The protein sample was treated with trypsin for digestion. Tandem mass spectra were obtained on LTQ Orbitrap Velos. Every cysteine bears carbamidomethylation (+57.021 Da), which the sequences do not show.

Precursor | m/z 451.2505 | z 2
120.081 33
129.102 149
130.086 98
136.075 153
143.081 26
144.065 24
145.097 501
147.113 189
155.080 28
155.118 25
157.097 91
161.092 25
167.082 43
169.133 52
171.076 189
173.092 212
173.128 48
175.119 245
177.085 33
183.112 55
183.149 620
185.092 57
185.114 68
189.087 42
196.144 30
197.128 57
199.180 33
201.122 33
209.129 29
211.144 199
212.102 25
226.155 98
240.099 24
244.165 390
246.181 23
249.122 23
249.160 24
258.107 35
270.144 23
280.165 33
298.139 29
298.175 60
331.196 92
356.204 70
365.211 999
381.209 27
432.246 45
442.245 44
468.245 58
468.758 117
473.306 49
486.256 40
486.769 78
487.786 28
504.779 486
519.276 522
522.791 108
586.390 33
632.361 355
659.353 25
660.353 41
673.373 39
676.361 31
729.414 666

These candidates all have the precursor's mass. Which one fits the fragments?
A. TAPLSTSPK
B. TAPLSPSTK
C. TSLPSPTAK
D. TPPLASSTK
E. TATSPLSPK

A
Per candidate, the matched b and y ions number 10 for A, 8 for B, 3 for C, 1 for D and 6 for E.

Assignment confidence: very strong
Peak identities: 129.102 -> y1-H2O | 130.086 -> y1-NH3 | 145.097 -> a2 | 147.113 -> y1 | 155.080 -> b2-H2O | 157.097 -> internal-SP-CO | 161.092 -> internal-ST-CO | 167.082 -> internal-SP-H2O | 171.076 -> internal-ST-H2O | 173.092 -> b2 | 173.128 -> internal-LS-CO | 183.112 -> internal-LS-H2O | 183.149 -> internal-PL-CO | 185.092 -> internal-SP | 189.087 -> internal-ST | 201.122 -> internal-LS | 211.144 -> internal-PL | 226.155 -> y2-H2O | 244.165 -> y2 | 270.144 -> b3 | 280.165 -> internal-PLS-H2O | 298.175 -> internal-PLS | 331.196 -> y3 | 356.204 -> y7-H2O²⁺ | 365.211 -> y7²⁺ | 432.246 -> y4 | 442.245 -> precursor-H2O²⁺ | 486.256 -> internal-PLSTS | 519.276 -> y5 | 632.361 -> y6 | 729.414 -> y7